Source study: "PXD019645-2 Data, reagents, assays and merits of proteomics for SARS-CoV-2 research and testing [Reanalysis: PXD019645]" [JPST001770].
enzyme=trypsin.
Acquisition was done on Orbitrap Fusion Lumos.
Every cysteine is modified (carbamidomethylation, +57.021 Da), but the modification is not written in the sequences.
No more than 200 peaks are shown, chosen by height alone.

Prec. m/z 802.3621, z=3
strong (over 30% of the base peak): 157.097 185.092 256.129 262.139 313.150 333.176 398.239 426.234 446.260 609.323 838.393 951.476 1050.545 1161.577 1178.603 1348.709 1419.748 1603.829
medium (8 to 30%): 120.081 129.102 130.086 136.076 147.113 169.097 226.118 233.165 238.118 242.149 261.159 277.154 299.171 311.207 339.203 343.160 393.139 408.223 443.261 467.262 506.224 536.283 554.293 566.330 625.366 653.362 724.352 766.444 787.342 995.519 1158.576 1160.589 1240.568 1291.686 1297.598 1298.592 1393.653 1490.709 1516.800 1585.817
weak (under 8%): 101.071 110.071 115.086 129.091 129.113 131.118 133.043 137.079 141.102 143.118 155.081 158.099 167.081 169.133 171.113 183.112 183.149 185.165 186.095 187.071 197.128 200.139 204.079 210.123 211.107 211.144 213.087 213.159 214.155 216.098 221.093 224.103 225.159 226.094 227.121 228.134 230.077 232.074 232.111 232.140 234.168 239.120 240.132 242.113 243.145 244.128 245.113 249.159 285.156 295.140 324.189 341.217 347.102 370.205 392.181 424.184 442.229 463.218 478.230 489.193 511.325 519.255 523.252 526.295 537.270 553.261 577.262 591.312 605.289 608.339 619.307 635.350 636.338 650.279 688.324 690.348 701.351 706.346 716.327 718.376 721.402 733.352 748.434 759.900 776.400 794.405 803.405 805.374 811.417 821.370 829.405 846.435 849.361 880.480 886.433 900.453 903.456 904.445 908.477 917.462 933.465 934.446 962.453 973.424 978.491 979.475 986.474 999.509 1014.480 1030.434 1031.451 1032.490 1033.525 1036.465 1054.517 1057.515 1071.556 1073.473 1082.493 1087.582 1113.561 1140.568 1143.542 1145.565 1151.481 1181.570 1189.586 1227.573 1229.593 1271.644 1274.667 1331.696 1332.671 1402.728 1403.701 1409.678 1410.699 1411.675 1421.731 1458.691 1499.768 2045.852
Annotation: 147.11 is y1 +K, 262.14 is y2 +D, 650.28 is y5 +CLD, 787.34 is y6 +H, 973.42 is y7 +W, 1030.43 is y8 +G, 1240.57 is y10 +PI, 1297.60 is y11 +G, 1410.70 is y12 +I, 2045.85 is y17, 261.16 is b2 +FL, 129.10 is y1-H2O, 130.09 is y1-NH3, 244.13 is y2-H2O, 245.11 is y2-NH3, 1393.65 is y12-NH3, 243.15 is b2-H2O, 233.17 is a2, 110.07 is imm H, 120.08 is imm F, 133.04 is imm C(cam), 234.17 is a2 13C, 1298.59 is y11 13C
Peptide call: FLVCADCEIGPIGWHCLDDK 90%
Modifications: only the fixed ones
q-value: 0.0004